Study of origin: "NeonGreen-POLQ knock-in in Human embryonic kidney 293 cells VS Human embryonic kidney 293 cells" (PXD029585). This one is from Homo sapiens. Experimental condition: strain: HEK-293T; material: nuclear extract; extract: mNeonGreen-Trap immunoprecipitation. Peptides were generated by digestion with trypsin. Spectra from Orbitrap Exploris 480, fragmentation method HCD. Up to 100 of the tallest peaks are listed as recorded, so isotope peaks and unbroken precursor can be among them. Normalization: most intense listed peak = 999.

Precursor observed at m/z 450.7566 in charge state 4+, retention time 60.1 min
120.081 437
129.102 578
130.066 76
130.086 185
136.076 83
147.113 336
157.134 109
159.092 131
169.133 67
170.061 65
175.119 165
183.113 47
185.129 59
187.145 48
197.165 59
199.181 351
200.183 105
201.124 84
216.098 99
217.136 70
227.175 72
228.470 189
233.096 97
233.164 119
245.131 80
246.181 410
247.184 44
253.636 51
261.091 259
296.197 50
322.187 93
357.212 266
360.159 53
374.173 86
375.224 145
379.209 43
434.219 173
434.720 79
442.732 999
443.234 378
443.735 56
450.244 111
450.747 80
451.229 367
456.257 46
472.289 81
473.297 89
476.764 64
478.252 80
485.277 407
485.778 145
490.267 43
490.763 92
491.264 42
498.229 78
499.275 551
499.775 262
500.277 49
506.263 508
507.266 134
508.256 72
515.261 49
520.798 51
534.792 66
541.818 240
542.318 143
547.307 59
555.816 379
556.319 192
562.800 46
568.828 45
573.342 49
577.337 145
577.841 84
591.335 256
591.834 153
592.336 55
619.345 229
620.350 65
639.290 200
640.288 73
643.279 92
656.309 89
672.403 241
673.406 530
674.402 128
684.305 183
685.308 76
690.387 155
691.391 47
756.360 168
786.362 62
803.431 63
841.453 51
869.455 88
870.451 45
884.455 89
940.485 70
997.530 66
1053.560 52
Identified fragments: [(147.113, "y1"), (246.181, "y2"), (375.224, "y3"), (506.263, "y4"), (253.636, "y4^2"), (619.345, "y5"), (690.387, "y6"), (485.277, "b4"), (884.455, "b7"), (442.732, "b7^2"), (997.530, "b8"), (499.275, "b8^2"), (555.816, "b9^2"), (591.335, "b10^2"), (129.102, "y1-H2O"), (130.086, "y1-NH3"), (357.212, "y3-H2O"), (434.219, "b7-NH3^2"), (490.267, "b8-H2O^2"), (490.763, "b8-NH3^2"), (547.307, "b9-NH3^2"), (157.134, "internal LA-CO"), (185.129, "internal LA"), (199.181, "internal IL-CO"), (217.136, "internal LM-CO"), (227.175, "internal IL"), (233.096, "internal ME-CO"), (245.131, "internal LM"), (261.091, "internal ME"), (360.159, "internal MEV"), (374.173, "internal LME"), (200.183, "internal IL-CO 13C"), (247.184, "y2 13C"), (434.720, "b7-NH3^2 13C"), (443.234, "b7^2 13C"), (443.735, "b7^2 13C2"), (491.264, "b8-NH3^2 13C"), (499.775, "b8^2 13C"), (500.277, "b8^2 13C2"), (507.266, "y4 13C"), (556.319, "b9^2 13C"), (591.834, "b10^2 13C"), (592.336, "b10^2 13C2"), (620.350, "y5 13C"), (691.391, "y6 13C")]
Call: KLNEQRDILALMEVK (confidence 0.99)
Elemental formula: C78H138N22O24S
Theoretical neutral mass: 1798.9975 Da
Mass error: -0.1 ppm
Intensity explained: 59%
Cleavages seen: 9 of 14
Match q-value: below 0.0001
From protein: THAP domain-containing protein 11 (THAP11, Q96EK4)
Species: Homo sapiens
Observed mass: 1798.997 Da
Order taken from the database: K1-E4, Q5-D7